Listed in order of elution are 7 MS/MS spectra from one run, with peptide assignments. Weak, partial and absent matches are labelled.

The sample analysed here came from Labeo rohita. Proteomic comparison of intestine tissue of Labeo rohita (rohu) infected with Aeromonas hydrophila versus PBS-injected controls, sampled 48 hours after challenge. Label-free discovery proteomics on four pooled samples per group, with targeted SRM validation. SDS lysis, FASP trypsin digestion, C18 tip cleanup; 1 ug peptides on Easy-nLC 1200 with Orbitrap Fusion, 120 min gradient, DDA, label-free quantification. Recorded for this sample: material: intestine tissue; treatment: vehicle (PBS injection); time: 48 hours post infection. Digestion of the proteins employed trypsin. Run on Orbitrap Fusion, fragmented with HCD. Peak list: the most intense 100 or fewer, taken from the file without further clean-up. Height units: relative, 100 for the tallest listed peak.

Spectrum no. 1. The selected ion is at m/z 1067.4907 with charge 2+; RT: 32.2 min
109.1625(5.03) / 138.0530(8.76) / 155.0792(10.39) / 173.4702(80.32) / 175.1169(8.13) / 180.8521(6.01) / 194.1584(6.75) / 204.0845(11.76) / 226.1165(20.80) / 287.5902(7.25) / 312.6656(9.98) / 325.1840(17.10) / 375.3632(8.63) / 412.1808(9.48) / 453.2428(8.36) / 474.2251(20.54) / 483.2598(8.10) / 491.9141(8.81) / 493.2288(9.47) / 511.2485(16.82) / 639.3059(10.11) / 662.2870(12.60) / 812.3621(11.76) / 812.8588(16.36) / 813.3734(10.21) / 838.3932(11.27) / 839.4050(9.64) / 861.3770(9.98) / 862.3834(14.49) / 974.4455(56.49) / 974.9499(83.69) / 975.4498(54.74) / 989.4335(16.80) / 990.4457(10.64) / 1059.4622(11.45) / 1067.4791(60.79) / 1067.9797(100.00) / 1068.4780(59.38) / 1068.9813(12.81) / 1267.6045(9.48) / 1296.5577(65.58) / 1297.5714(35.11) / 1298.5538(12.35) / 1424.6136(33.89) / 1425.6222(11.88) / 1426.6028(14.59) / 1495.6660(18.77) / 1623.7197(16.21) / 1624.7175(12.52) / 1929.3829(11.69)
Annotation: internal PG (155.0792), y1 (175.1169), internal PGA (226.1165), internal PGAV (325.1840), b5 (412.1808), internal PGAVGA (453.2428), y4 (474.2251), b6-H2O (493.2288), b6 (511.2485), b8 (639.3059), y6 (662.2870), y18^2+ (812.3621), y18^2+ isotope (812.8588), b11 (838.3932), y9 (861.3770), y22^2+ (974.4455), y22^2+ isotope (974.9499), y22^2+ 2nd isotope (975.4498), y10 (989.4335), y10 isotope (990.4457), p^2+ (1067.4791), p^2+ isotope (1067.9797), p^2+ 2nd isotope (1068.4780), p^2+ 3rd isotope (1068.9813), y13 (1296.5577), y13 isotope (1297.5714), y15 (1424.6136), y15 isotope (1425.6222), y16 (1495.6660), y18 (1623.7197), y18 isotope (1624.7175)
Proposed sequence: GEPGAVGAAGAP(+15.99)GHQGAAGMP(+15.99)GER [40%]
Measured neutral mass: 2132.967 Da

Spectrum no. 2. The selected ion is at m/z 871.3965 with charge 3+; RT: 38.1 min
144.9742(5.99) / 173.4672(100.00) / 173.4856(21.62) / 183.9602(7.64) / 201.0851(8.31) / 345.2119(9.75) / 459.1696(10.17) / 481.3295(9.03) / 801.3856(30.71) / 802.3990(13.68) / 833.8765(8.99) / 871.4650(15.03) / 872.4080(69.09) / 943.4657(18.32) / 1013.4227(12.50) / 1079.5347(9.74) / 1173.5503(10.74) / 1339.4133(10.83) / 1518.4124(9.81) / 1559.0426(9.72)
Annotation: b2 (201.0851), y3 (345.2119), b4 (459.1696), y7 (801.3856), y9 (943.4657), b9 (1013.4227), y11 (1173.5503)
Proposed sequence: AEEEPKAEEPAQ(+0.98)ETEAAPTEEPTK [85%] or AEEEPKAEEPAQETEAAPTEEPTK at M+1 [5%]
Formula: C109H170N26O48 | Theoretical neutral mass: 2611.1661 Da | Bond coverage: 7 of 23 | Species: Labeo rohita | Measured neutral mass: 2611.168 Da

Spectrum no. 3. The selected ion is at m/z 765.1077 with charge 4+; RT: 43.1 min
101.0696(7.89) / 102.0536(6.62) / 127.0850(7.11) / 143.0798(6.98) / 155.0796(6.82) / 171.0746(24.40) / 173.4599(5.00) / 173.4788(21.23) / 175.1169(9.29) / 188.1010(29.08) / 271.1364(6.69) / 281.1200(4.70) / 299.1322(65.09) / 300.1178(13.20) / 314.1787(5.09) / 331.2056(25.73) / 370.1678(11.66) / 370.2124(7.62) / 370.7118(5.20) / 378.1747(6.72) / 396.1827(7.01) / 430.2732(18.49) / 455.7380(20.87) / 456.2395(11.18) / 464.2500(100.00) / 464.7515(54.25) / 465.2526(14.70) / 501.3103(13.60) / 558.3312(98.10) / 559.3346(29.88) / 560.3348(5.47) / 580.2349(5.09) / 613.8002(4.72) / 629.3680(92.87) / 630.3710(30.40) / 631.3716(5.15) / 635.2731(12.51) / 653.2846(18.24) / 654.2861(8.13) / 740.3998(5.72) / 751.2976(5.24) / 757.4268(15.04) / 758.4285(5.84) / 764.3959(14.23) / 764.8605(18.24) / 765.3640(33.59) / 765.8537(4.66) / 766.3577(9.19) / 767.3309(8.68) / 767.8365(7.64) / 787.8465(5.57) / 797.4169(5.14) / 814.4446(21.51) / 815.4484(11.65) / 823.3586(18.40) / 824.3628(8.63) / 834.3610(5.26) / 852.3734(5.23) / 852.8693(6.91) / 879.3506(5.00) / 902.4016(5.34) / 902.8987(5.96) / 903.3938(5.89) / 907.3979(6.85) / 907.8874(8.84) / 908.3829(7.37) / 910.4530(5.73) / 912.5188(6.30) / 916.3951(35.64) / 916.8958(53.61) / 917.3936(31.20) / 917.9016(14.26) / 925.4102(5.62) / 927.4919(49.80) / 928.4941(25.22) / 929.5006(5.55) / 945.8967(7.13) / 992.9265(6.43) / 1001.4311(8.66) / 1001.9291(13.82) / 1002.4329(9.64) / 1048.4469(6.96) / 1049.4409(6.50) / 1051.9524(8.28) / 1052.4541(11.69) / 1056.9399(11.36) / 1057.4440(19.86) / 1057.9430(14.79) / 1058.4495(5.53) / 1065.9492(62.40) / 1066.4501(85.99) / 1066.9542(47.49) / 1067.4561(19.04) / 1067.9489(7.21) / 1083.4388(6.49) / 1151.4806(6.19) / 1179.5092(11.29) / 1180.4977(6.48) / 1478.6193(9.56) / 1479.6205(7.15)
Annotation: imm Q (101.0696), imm E (102.0536), a2 (127.0850), internal P(+15.99)G-CO (143.0798), b2 (155.0796), internal P(+15.99)G (171.0746), y1 (175.1169), a4 (271.1364), b4-H2O (281.1200), b4 (299.1322), internal GEP(+15.99) (300.1178), y3-NH3 (314.1787), y3 (331.2056), internal P(+15.99)GQA (370.1678), b5-H2O (378.1747), b5 (396.1827), y4 (430.2732), y10-NH3^2+ (455.7380), y10-NH3^2+ isotope (456.2395), y10^2+ (464.2500), y10^2+ isotope (464.7515), y10^2+ 2nd isotope (465.2526), y5 (501.3103), y6 (558.3312), y6 isotope (559.3346), y6 2nd isotope (560.3348), y13^2+ (613.8002), y7 (629.3680), y7 isotope (630.3710), y7 2nd isotope (631.3716), b8-H2O (635.2731), b8 (653.2846), b8 isotope (654.2861), y8-NH3 (740.3998), y8 (757.4268), y8 isotope (758.4285), b17^2+ (787.8465), y9-NH3 (797.4169), y9 (814.4446), y9 isotope (815.4484), b10 (823.3586), b10 isotope (824.3628), b11-H2O (902.4016), b20-H2O^2+ (907.3979), b20-NH3^2+ (907.8874), b20-NH3^2+ isotope (908.3829), b20^2+ (916.3951), b20^2+ isotope (916.8958), b20^2+ 2nd isotope (917.3936), b20^2+ 3rd isotope (917.9016), y10 (927.4919), y10 isotope (928.4941), y10 2nd isotope (929.5006), b22-NH3^2+ (992.9265), b22^2+ (1001.4311), b22^2+ isotope (1001.9291), b22^2+ 2nd isotope (1002.4329), b23-H2O^2+ (1056.9399), b23-NH3^2+ (1057.4440), b23-NH3^2+ isotope (1057.9430), b23-NH3^2+ 2nd isotope (1058.4495), b23^2+ (1065.9492), b23^2+ isotope (1066.4501), b23^2+ 2nd isotope (1066.9542), b23^2+ 3rd isotope (1067.4561)
Proposed sequence: GPSGPP(+15.99)GSP(+15.99)GPQGFQGHAGEP(+15.99)GEP(+15.99)GQAGAVGVR [65%]
Measured neutral mass: 3056.402 Da

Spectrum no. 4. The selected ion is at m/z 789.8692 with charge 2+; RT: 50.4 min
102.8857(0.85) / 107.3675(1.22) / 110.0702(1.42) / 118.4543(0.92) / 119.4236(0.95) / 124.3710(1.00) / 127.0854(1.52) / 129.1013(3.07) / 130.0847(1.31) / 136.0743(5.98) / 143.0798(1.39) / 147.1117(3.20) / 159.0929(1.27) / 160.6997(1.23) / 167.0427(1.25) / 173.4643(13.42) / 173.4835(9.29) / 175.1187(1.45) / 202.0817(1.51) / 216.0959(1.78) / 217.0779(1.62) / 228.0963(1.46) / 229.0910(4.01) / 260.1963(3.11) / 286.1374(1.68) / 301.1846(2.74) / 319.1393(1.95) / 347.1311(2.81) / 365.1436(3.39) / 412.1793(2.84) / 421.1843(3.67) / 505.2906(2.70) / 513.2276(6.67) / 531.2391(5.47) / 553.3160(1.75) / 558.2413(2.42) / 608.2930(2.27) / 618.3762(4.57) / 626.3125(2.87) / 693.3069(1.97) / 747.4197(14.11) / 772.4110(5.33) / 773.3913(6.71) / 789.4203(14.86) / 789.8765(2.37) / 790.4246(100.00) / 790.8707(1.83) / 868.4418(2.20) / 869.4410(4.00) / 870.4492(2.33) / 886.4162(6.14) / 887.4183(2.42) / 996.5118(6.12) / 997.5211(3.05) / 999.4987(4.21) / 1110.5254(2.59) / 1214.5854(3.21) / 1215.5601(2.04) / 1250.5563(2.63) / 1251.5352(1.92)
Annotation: imm H (110.0702), y1-H2O (129.1013), y1-NH3 (130.0847), imm Y (136.0743), y1 (147.1117), b2 (202.0817), b3-H2O (347.1311), b3 (365.1436), y3 (421.1843), y4 (558.2413), y7 (886.4162), y7 isotope (887.4183), y8 (999.4987), y9-NH3 (1110.5254), y10 (1214.5854)
Proposed sequence: (+43.01)-GTYSQLSQLHC(+57.02)NK [55%]
Measured neutral mass: 1577.724 Da

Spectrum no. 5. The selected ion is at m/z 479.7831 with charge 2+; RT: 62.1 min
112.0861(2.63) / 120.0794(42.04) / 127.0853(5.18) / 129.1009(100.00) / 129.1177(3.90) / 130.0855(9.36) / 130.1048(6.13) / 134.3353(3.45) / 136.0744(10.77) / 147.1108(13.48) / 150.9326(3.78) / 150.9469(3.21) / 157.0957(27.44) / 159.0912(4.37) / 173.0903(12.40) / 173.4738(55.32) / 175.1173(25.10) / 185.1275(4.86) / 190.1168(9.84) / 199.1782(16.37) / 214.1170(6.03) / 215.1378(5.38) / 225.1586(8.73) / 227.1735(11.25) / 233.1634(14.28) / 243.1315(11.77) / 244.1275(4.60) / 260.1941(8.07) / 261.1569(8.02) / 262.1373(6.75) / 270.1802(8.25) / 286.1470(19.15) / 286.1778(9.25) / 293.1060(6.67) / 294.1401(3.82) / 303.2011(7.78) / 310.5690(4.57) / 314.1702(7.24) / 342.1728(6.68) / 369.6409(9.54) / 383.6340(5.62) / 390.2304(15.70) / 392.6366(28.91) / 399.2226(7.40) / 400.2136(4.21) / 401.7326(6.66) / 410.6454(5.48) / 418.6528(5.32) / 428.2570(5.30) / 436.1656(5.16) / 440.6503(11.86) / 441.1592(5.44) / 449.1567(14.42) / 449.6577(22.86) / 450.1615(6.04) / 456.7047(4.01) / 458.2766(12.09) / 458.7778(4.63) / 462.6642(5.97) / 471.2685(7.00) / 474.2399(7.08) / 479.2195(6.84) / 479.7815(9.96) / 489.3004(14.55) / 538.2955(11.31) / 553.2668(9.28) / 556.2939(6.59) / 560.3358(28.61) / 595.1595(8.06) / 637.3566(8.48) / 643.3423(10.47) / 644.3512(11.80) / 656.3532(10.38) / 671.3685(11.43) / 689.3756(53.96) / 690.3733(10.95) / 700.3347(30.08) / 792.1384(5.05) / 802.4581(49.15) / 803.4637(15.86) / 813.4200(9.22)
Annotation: a1 (129.1009), y1-NH3 (130.0855), a1 isotope (130.1048), y1 (147.1108), b1 (157.0957), y2-H2O (244.1275), y2 (262.1373), b2 (270.1802), internal LEA (314.1702), y3 (390.2304), b3 (399.2226), y7^2+ (401.7326), p-NH3^2+ (471.2685), p^2+ (479.7815), y4 (489.3004), y5 (560.3358), y6-H2O (671.3685), y6 (689.3756), y6 isotope (690.3733), y7 (802.4581), y7 isotope (803.4637)
Proposed sequence: (+43.01)-ILEAVKDK [85%]
Formula: C42H75N11O14 | Theoretical neutral mass: 957.5495 Da | Bond coverage: 7 of 7 | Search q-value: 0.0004 | Measured neutral mass: 957.552 Da

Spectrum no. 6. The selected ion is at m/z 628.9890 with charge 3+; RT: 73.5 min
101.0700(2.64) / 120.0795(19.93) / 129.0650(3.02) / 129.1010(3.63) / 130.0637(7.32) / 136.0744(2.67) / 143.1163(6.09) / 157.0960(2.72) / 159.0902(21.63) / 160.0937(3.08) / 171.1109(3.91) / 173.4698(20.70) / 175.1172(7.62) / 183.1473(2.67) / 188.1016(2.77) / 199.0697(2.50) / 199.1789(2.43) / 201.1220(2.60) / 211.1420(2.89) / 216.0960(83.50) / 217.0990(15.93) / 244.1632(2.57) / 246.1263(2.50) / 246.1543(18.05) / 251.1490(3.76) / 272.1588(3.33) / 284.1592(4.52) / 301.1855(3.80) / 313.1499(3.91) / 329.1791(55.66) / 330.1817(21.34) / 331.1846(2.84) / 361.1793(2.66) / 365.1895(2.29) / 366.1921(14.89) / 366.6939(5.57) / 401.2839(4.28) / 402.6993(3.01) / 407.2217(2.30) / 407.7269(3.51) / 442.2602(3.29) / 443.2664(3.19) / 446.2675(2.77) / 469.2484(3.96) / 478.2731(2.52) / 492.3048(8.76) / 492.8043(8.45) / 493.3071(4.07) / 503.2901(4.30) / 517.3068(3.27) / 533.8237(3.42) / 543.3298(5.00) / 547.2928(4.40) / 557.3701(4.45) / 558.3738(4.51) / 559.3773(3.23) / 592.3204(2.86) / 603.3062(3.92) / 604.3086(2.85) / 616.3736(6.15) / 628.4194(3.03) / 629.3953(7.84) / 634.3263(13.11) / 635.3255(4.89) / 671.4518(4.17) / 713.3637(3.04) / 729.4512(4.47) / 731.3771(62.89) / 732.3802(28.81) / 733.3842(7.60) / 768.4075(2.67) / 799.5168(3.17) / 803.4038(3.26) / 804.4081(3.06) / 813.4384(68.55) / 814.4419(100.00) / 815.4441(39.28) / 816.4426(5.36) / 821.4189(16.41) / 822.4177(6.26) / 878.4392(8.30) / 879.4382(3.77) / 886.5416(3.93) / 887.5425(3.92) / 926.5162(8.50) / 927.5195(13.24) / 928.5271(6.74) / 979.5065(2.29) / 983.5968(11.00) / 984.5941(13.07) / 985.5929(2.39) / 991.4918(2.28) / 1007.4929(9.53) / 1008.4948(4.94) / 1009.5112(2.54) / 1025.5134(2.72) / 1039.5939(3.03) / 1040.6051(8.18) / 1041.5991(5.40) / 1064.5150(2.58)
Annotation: imm Q (101.0700), imm F (120.0795), imm W (159.0902), imm W isotope (160.0937), internal SGA (216.0960), internal SGA isotope (217.0990), b2 (251.1490), internal PSGA (313.1499), internal LNT (329.1791), internal LNT isotope (330.1817), internal LNT 2nd isotope (331.1846), b3 (365.1895), y7^2+ (366.1921), y7^2+ isotope (366.6939), b7-NH3^2+ (402.6993), internal PSGAR (469.2484), b4 (478.2731), y5 (547.2928), b5 (592.3204), y6 (634.3263), y6 isotope (635.3255), y7-H2O (713.3637), y7 (731.3771), y7 isotope (732.3802), y7 2nd isotope (733.3842), b7-H2O (803.4038), b7-H2O isotope (804.4081), b7 (821.4189), b7 isotope (822.4177), y8 (878.4392), y8 isotope (879.4382), a8 (979.5065), b8 (1007.4929), b8 isotope (1008.4948), y9 (1064.5150)
Proposed sequence: LHNLNTQWFPSGARPF [99%]
Formula: C88H125N25O22 | Theoretical neutral mass: 1883.9431 Da | Bond coverage: 9 of 15 | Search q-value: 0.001 | Measured neutral mass: 1883.945 Da

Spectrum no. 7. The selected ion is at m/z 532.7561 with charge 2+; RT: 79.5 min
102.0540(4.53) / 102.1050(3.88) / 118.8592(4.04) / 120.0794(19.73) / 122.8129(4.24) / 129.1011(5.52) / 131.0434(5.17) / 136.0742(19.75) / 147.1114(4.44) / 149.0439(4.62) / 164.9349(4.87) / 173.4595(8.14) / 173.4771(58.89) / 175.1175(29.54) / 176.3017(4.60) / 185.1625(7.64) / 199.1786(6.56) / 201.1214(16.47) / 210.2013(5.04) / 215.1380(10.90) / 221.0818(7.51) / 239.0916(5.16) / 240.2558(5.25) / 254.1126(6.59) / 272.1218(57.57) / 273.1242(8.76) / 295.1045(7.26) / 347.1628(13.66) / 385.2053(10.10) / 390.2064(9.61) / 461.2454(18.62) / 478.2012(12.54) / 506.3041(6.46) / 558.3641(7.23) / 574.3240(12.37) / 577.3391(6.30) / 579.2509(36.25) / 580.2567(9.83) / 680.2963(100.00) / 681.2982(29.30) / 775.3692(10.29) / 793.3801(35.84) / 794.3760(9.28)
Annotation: a1 (131.0434), y1 (175.1175), internal LT (215.1380), b2-H2O (254.1126), b2 (272.1218), b2 isotope (273.1242), y3 (347.1628), b3 (385.2053), y4 (478.2012), y5 (579.2509), y5 isotope (580.2567), y6 (680.2963), y6 isotope (681.2982), y7 (793.3801)
Proposed sequence: (+43.01)-DLLTTMGDR [80%]
Measured neutral mass: 1063.498 Da